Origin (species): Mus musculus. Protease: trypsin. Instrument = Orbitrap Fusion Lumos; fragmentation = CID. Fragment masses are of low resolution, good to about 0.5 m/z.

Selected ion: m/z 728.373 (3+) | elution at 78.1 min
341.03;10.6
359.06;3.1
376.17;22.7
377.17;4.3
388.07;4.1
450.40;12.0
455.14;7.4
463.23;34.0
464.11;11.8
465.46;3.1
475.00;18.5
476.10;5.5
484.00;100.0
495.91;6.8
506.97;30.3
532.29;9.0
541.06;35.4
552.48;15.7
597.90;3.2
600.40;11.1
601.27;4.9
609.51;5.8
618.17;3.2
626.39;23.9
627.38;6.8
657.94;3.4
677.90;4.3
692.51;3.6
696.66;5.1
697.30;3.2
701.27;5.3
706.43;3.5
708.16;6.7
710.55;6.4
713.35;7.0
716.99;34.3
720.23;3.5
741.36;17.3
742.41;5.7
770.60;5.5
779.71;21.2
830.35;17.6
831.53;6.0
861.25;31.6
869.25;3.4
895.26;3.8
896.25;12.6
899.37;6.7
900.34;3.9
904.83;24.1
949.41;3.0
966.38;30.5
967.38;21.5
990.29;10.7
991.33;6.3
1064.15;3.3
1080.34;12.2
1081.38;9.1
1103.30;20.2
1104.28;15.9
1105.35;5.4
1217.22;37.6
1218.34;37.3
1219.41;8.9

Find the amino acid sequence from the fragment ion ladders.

A neutral mass of 2182.097 Da follows from the precursor at m/z 728.373 with charge 3+.

y-ion ladder, read starting at the C-terminus, from H2O plus a proton (19.018):
y1 376.17: +357.15 = K(+229.16)
y2 463.23: +87.06 = S
y3 626.39: +163.16 = Y
y4 741.36: +114.97 = D
y5 869.25: +127.89 = Q
y6 966.38: +97.13 = P
y7 1080.34: +113.96 = N
From the final y ion to the whole peptide (MH+): 1102.76 = an unassigned stretch

In the b series, reading runs from the N-terminus and begins at a proton (1.007):
b 701.27: +700.26 = possibly K(+229.16) + N, after taking off the terminal +229.16 (order not shown)
b 830.35: +129.08 = E
b 990.29: +159.94 = C(+57.02)
b 1103.30: +113.01 = L/I

Combined: <700.26>EC(cam)LNPQDYSK(tmt). These steps give only the mass of each gap. Any L could be I.

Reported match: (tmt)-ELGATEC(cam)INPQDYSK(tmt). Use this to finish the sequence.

Gap 700.26 -> (tmt)-ELGAT (700.396)
Total: 2182.098 Da calculated, 2182.097 Da from the precursor.

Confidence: almost certain, 99%
Fragment assignments:
376.17	y1
377.17	y1+i
463.23	y2
464.11	y2+i
484.00	y6²⁺
541.06	y7²⁺
552.48	b8²⁺
600.40	b4 or b9-H2O²⁺
626.39	y3
627.38	y3+i
657.94	b10²⁺
701.27	b5
741.36	y4
742.41	y4+i
779.71	b12²⁺
830.35	b6
831.53	b6+i
861.25	b13²⁺
869.25	y5
949.41	y6-NH3
966.38	y6
967.38	y6+i
990.29	b7
991.33	b7+i
1080.34	y7
1081.38	y7+i
1103.30	b8
1104.28	b8+i